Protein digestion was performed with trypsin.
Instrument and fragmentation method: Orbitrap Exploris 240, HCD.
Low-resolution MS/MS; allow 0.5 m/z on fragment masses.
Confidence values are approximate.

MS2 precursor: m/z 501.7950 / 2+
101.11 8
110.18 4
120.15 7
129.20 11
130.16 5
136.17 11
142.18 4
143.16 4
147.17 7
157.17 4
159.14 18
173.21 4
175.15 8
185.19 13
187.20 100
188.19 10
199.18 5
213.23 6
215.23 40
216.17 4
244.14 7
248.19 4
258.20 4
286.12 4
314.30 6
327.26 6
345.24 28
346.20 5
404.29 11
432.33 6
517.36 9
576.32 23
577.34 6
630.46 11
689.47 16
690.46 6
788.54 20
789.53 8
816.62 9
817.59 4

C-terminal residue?
Lysine, K.

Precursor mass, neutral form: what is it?
Result 1001.575 Da; calc: (m/z − 1.00728) × 2.

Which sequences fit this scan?
TIVIGSSPTK [secure, 99%]

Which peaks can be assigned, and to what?
129.20 (y(1)-H2O) | 147.17 (y(1)) | 187.20 (a(2)) | 215.23 (b(2)) | 248.19 (y(2)) | 314.30 (b(3)) | 327.26 (y(3)-H2O) | 345.24 (y(3)) | 432.33 (y(4)) | 576.32 (y(6)) | 577.34 (y(6) isotope) | 630.46 (a(7)) | 689.47 (y(7)) | 690.46 (y(7) isotope) | 788.54 (y(8)) | 789.53 (y(8) isotope)

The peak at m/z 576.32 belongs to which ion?
The m/z 576.32 peak is y(6), meaning the last 6 residues (GSSPTK), charge 1+.